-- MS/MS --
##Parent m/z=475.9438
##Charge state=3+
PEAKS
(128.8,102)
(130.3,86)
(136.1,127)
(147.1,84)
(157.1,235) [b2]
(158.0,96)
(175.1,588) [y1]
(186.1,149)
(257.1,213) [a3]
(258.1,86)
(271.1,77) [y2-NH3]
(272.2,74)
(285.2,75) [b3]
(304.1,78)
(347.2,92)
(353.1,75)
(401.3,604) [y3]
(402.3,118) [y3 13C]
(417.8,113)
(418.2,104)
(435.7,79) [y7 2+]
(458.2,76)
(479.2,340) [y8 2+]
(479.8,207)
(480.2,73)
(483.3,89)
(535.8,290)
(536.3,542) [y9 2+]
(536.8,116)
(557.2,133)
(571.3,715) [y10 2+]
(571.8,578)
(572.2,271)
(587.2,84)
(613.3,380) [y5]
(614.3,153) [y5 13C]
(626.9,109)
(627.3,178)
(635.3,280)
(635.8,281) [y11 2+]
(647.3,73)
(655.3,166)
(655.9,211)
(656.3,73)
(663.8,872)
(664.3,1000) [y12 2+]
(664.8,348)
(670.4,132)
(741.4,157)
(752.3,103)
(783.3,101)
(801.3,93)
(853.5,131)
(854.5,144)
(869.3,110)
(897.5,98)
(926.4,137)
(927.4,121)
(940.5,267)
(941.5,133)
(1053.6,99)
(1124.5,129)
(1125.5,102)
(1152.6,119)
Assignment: VGQALSTRPDLIR
Est. probability: 99%
Modifications: none
Precursor error: -0.3 ppm
Cleavages seen: 9 of 12
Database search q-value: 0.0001
Protein match: ABC-1 (Tery_2512, Q111V6)
Protein positions: 80-92
Stretches of unproven order: T7-R8, P9-D10

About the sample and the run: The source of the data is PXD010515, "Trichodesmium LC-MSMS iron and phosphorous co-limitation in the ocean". Sample source (organism): Trichodesmium erythraeum IMS101. Recorded for this sample: strain: IMS101. Digest: trypsin. The instrument in this experiment was Orbitrap Fusion. Expect fragment mass errors of up to 0.5 m/z.